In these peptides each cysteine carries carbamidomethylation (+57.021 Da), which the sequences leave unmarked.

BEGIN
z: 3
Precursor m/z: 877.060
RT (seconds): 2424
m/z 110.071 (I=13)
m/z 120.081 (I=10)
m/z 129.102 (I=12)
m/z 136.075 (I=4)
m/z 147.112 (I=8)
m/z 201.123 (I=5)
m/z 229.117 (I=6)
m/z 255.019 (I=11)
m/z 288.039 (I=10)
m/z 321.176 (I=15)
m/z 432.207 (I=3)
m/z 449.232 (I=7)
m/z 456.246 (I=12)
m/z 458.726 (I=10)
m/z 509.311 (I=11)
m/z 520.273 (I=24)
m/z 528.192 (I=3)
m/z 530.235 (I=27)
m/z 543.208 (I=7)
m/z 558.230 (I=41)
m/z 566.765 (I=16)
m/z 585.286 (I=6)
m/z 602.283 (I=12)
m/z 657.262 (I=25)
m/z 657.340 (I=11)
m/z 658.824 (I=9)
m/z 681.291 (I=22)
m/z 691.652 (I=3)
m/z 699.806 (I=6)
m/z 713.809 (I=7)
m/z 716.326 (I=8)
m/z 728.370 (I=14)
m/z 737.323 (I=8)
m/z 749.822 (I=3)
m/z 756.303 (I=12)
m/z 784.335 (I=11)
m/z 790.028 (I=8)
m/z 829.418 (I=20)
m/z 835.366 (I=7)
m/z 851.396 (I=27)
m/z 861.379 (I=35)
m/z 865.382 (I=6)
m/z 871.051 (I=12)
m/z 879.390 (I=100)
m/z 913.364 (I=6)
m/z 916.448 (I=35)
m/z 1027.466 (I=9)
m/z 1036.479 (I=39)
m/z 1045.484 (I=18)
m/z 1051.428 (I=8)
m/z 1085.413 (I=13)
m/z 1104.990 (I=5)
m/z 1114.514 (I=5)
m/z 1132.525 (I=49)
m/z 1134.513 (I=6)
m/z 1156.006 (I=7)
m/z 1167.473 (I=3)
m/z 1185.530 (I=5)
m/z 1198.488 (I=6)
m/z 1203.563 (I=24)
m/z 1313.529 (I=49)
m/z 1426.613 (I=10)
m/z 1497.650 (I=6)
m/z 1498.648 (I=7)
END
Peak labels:
147.112  y1 +K
321.176  y3 +SS
449.232  y4 +Q
520.273  y5 +A
657.340  y6 +H
728.370  y7 +A
829.418  y8 +T
916.448  y9 +S
458.726  y9^2+
1045.484  y10 +E
1132.525  y11 +S
566.765  y11^2+
1203.563  y12 +A
602.283  y12^2+
658.824  y13^2+ +L
716.326  y14^2+ +D
1036.479  y20^2+
1104.990  y21^2+ +H
558.230  b5
784.335  b7 +PE
913.364  b8 +E
1085.413  b10 +GD
543.208  b10^2+
1198.488  b11 +L
1313.529  b12 +D
657.262  b12^2+
1426.613  b13 +L
713.809  b13^2+
1497.650  b14 +A
129.102  y1-H2O
432.207  y4-NH3
1027.466  y10-H2O
1114.514  y11-H2O
1185.530  y12-H2O
530.235  a5
871.051  parent-H2O^3+
201.123  int DL-CO
229.117  int DL
528.192  int PEEGD
110.071  H immonium
120.081  F immonium
1498.648  b14 isotope
Putative peptide: FDSAHPEEGDLDLASESTAHAQSSK
Certainty: almost certain, 99%
Monoisotopic mass: 2628.1576 Da

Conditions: The analysed material came from Homo sapiens. Precursor fragmentation: HCD.